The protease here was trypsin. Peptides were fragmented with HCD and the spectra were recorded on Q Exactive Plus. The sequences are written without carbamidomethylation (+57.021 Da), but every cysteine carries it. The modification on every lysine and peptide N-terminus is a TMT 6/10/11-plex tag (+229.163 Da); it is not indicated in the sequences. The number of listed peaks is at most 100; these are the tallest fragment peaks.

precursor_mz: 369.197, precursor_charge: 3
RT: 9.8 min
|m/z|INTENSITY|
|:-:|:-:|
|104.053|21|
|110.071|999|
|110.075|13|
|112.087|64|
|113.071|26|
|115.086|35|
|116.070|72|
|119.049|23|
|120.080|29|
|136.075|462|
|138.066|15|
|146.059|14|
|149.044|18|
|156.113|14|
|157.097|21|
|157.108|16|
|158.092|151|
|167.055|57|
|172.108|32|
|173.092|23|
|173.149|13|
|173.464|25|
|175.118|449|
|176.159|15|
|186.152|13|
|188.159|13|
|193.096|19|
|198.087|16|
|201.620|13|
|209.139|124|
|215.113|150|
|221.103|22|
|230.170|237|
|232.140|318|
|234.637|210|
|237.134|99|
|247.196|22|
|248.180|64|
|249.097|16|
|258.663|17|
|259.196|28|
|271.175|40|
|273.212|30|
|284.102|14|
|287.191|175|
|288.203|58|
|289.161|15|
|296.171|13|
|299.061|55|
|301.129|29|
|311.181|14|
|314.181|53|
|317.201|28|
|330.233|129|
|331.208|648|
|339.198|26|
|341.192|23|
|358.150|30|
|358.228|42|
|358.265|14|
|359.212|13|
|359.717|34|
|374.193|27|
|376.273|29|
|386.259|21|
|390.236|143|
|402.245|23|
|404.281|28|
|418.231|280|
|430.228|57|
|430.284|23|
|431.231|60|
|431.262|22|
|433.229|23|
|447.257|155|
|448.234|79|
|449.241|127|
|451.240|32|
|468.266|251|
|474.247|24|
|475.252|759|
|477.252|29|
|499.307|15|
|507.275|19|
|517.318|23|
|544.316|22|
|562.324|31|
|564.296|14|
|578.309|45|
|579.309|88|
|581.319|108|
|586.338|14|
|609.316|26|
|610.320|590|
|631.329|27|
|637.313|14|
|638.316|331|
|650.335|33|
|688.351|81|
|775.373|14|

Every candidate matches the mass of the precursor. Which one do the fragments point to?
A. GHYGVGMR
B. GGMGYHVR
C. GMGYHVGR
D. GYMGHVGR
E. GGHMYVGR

The answer is C. Matches (b and y ions) = 2 for A, 4 for B, 12 for C, 8 for D and 5 for E.

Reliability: 0.99
Labelled peaks:
104.053 → immonium M
110.071 → immonium H
112.087 → immonium R-NH3
136.075 → immonium Y
157.097 → internal VG
157.108 → y1-H2O
158.092 → y1-NH3
175.118 → y1
209.139 → internal HV-CO
215.113 → y2-NH3
230.170 → whole tag
232.140 → y2
234.637 → y4++
237.134 → internal HV
259.196 → a1
287.191 → b1
301.129 → internal YH
314.181 → y3-NH3
331.208 → y3
358.150 → internal GYH
390.236 → a2
418.231 → b2
447.257 → a3
451.240 → y4-NH3
468.266 → y4
475.252 → b3
610.320 → a4
631.329 → y5
638.316 → b4
688.351 → y6
775.373 → b5